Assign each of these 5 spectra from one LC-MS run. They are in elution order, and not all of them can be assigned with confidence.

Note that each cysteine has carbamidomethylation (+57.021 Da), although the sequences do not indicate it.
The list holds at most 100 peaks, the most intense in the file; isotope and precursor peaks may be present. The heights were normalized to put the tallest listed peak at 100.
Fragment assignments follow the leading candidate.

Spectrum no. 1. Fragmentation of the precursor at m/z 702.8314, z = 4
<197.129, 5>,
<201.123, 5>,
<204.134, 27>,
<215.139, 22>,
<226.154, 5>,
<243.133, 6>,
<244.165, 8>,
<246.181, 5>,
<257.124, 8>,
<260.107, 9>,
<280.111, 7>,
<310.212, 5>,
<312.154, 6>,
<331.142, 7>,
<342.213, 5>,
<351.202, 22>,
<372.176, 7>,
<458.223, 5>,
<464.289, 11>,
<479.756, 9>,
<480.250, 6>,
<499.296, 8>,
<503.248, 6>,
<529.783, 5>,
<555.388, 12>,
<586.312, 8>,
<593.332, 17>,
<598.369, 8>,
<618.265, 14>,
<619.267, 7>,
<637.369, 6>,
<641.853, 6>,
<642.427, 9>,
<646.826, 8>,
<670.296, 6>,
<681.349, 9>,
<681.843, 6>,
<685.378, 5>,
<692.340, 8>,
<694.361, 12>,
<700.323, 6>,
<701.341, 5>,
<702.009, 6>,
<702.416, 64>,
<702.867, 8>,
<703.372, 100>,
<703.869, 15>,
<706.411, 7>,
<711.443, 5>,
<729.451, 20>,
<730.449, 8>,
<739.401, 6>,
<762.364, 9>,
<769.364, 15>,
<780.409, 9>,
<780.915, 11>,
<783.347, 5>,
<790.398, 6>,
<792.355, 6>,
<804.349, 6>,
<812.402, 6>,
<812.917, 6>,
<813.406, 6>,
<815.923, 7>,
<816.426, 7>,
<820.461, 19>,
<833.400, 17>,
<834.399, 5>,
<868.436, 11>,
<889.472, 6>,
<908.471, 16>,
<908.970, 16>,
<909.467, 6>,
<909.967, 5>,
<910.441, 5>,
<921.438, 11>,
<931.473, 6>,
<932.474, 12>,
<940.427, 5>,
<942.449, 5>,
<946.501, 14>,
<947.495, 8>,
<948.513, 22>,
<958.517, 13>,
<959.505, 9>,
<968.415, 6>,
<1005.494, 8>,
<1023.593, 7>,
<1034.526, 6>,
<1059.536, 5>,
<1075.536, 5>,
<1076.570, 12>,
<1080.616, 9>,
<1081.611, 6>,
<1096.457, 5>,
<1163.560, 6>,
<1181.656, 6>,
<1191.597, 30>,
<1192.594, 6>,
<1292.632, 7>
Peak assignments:
246.181  y2 +VK
555.388  y5 +PLV
642.427  y6 +S
729.451  y7 +S
889.472  y8 +C
946.501  y9 +G
1075.536  y10 +E
260.107  b2 +MQ
331.142  b3 +A
711.443  y7-18
792.355  b15-17^2+
730.449  y7 iso1
Proposed sequence: MQAQNAIATMHNSTTMEGCSSPLVVK as its M+2 isotope
Match confidence: 85%
Explained intensity: 10%; Observed mass: 2807.296 Da (M+2 peak)

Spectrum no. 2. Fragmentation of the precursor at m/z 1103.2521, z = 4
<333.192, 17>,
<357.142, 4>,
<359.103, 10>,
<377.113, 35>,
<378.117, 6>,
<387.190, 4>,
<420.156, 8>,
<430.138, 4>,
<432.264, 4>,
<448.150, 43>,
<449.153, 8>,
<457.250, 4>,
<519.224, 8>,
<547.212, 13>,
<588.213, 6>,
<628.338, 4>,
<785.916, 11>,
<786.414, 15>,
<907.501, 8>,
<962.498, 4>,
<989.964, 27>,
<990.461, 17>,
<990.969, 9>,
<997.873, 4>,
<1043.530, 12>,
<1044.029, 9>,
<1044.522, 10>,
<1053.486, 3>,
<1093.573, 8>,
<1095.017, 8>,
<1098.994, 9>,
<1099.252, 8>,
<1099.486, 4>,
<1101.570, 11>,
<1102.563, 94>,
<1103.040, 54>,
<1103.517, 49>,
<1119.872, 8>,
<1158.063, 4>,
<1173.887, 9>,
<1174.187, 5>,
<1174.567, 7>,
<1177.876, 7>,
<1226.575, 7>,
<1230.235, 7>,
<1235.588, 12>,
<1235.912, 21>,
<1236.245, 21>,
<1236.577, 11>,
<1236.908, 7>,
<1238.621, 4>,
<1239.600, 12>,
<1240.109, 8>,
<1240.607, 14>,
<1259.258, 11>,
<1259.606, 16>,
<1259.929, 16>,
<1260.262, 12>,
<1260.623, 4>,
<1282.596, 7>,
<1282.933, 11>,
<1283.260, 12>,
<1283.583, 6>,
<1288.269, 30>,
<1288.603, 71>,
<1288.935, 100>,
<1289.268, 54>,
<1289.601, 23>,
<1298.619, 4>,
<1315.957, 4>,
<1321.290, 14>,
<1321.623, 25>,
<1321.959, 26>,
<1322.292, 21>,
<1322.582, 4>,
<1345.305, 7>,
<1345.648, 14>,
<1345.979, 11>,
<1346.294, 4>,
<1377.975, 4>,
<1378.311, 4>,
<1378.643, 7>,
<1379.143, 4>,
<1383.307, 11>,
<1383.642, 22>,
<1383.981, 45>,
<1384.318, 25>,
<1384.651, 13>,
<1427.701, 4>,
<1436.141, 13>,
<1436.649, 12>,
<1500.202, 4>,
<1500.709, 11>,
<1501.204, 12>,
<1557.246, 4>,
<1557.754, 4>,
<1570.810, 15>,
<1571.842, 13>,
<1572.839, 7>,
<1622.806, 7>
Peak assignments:
333.192  y2 +WK
432.264  y3 +V
907.501  y7
1101.570  y9 +GH
1570.810  y14
785.916  y14^2+
1043.530  y18^2+
1158.063  y20^2+ +ND
1239.600  y21^2+ +Y
1436.141  y24^2+ +DYD
1500.202  y25^2+ +K
1235.588  y30^3+
1259.258  y31^3+ +A
1288.269  y32^3+ +S
1321.290  y33^3+ +V
1383.307  y35^3+ +DA
377.113  b3 +CTD
448.150  b4 +A
547.212  b5 +V
359.103  b3-18
430.138  b4-18
420.156  a4
519.224  a5
387.190  int TDAV
378.117  b3 iso1
449.153  b4 iso1
786.414  y14^2+ iso1
1044.029  y18^2+ iso1
1044.522  y18^2+ iso2
1102.563  y9 iso1
1240.109  y21^2+ iso1
1240.607  y21^2+ iso2
1288.603  y32^3+ iso1
1288.935  y32^3+ iso2
1289.268  y32^3+ iso3
1321.623  y33^3+ iso1
1321.959  y33^3+ iso2
1322.292  y33^3+ iso3
1383.642  y35^3+ iso1
1383.981  y35^3+ iso2
1384.318  y35^3+ iso3
1436.649  y24^2+ iso1
1500.709  y25^2+ iso1
1501.204  y25^2+ iso2
Proposed sequence: CTDAVSAWYNEIKDYDYNDYTNHPGAMIGHFTQVVWK as its M+1 isotope
Match confidence: 95%
Other candidates: CTDAVSAWYN[Deamidated]EIKDYDYNDYTNHPGAMIGHFTQVVWK, 5%
Explained intensity: 62%; Observed mass: 4408.979 Da (M+1 peak)

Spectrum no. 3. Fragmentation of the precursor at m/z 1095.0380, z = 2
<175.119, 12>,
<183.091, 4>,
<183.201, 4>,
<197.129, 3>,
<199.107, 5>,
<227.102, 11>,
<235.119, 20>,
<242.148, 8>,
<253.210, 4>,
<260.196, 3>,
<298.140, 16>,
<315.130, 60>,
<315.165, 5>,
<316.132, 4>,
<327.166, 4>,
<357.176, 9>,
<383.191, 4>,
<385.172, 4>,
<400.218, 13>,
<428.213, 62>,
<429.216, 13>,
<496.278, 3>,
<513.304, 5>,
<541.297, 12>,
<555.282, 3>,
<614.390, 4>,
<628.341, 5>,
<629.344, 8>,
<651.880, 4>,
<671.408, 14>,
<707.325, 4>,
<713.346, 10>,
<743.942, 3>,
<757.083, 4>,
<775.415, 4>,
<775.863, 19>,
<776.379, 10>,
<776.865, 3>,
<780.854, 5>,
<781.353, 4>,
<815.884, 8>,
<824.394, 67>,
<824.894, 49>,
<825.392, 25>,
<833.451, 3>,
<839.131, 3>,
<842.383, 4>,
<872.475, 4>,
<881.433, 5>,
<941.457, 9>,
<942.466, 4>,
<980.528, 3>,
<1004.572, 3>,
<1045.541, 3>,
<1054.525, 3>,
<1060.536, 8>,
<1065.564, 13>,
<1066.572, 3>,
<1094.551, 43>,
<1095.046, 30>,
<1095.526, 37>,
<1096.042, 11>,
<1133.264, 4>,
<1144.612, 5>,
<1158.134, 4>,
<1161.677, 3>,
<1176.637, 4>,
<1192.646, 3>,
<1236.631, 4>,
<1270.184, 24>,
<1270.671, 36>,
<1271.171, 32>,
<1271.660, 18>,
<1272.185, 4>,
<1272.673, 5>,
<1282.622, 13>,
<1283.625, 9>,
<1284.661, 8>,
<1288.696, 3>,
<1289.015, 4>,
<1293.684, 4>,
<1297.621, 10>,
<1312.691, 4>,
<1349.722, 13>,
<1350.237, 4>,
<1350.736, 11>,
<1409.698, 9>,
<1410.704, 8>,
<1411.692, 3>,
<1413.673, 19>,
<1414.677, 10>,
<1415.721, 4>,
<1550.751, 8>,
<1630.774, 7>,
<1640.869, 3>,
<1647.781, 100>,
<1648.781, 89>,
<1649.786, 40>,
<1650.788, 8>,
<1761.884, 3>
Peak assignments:
175.119  y1 +R
713.346  y5
842.383  y6 +E
941.457  y7 +V
1054.525  y8 +I
1282.622  y10 +NN
1413.673  y11 +M
707.325  y11^2+
1550.751  y12 +H
775.863  y12^2+
1647.781  y13 +P
824.394  y13^2+
315.130  b3 +ADQ
428.213  b4 +L
541.297  b5 +I
775.415  b7 +PH
1630.774  y13-17
815.884  y13-17^2+
400.218  a4
513.304  a5
235.119  int PH
242.148  int QL
357.176  int DQL
316.132  b3 iso1
429.216  b4 iso1
824.894  y13^2+ iso1
825.392  y13^2+ iso2
942.466  y7 iso1
1283.625  y10 iso1
1414.677  y11 iso1
1648.781  y13 iso1
1649.786  y13 iso2
1650.788  y13 iso3
Proposed sequence: ADQLIPHMNNIVEYMLMR as its M+1 isotope
Match confidence: 99%
Explained intensity: 57%; Observed mass: 2188.061 Da (M+1 peak)

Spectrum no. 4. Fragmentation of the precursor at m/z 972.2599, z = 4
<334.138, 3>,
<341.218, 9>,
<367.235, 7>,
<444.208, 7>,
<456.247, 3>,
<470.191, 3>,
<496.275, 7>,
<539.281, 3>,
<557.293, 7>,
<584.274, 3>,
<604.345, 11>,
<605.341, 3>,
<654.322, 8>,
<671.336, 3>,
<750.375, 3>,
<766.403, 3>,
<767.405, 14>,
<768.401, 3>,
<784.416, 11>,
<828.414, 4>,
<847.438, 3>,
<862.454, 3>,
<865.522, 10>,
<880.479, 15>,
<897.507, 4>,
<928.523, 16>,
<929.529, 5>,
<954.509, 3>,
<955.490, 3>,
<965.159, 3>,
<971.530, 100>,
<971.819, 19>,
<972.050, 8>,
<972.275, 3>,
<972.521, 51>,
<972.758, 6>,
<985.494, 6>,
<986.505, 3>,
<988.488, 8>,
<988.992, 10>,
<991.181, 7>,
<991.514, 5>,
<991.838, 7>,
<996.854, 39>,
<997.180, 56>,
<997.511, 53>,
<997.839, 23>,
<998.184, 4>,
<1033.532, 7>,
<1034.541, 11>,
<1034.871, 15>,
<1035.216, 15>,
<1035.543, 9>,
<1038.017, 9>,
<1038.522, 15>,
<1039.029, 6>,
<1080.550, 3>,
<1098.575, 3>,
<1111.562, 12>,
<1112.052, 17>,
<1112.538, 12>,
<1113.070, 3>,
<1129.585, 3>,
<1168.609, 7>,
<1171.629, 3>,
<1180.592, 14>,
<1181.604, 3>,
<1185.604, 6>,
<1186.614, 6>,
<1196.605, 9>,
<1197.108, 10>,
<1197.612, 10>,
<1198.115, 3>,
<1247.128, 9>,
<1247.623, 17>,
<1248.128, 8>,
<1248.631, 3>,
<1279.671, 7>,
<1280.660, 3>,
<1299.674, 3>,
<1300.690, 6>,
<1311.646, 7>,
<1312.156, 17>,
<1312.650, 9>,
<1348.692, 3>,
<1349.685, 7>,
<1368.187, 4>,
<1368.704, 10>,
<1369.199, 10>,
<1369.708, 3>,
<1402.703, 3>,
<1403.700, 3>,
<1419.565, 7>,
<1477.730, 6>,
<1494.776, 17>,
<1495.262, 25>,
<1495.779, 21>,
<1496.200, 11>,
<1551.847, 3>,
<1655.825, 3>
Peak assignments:
604.345  y6
1033.532  y10
1180.592  y11 +F
1279.671  y12 +V
988.488  y18^2+
1038.017  y19^2+ +V
1111.562  y20^2+ +F
1196.605  y22^2+ +GL
1247.128  y23^2+ +T
1311.646  y24^2+ +E
1368.187  y25^2+ +L
1494.776  y28^2+ +PGV
996.854  y28^3+
1034.541  y29^3+ +I
444.208  b4
557.293  b5 +L
671.336  b6 +N
784.416  b7 +L
897.507  b8 +I
539.281  b5-18
766.403  b7-18
767.405  b7-17
880.479  b8-17
341.218  int LNL
367.235  int IPGV
456.247  int DLNL
496.275  int PGVLE
988.992  y18^2+ iso1
997.180  y28^3+ iso1
997.511  y28^3+ iso2
997.839  y28^3+ iso3
1034.871  y29^3+ iso1
1038.522  y19^2+ iso1
1039.029  y19^2+ iso2
1181.604  y11 iso1
1197.108  y22^2+ iso1
1197.612  y22^2+ iso2
1198.115  y22^2+ iso3
1247.623  y23^2+ iso1
1248.128  y23^2+ iso2
1248.631  y23^2+ iso3
1312.156  y24^2+ iso1
1312.650  y24^2+ iso2
Proposed sequence: LNTDLNLIPGVLETGLFVNMTNHVVFGKEDGSIATR as its M+1 isotope
Match confidence: 99%
Explained intensity: 50%; Observed mass: 3885.010 Da (M+1 peak)

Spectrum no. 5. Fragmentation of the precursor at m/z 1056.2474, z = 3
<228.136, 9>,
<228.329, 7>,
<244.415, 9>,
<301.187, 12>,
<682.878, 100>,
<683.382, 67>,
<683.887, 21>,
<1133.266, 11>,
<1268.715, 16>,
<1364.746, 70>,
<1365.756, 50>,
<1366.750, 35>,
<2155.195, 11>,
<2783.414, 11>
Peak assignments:
2783.414  y27
1364.746  b13
682.878  b13^2+
683.382  b13^2+ iso1
683.887  b13^2+ iso2
1365.756  b13 iso1
1366.750  b13 iso2
Proposed sequence: LIRTLHGSADGSRVLLETFIATHALGTSTK as its M+1 isotope
Match confidence: 60%
Observed mass: 3165.720 Da (M+1 peak)

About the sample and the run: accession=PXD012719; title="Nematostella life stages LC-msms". The material is from Nematostella vectensis. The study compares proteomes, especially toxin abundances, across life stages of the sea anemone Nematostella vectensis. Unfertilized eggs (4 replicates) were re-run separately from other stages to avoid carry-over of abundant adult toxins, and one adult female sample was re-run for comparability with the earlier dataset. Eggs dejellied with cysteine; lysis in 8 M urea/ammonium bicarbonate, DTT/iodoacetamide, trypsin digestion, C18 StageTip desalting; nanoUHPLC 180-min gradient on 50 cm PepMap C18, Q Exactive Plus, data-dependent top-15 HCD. Digestion enzyme: trypsin. Peptide fragmentation: HCD.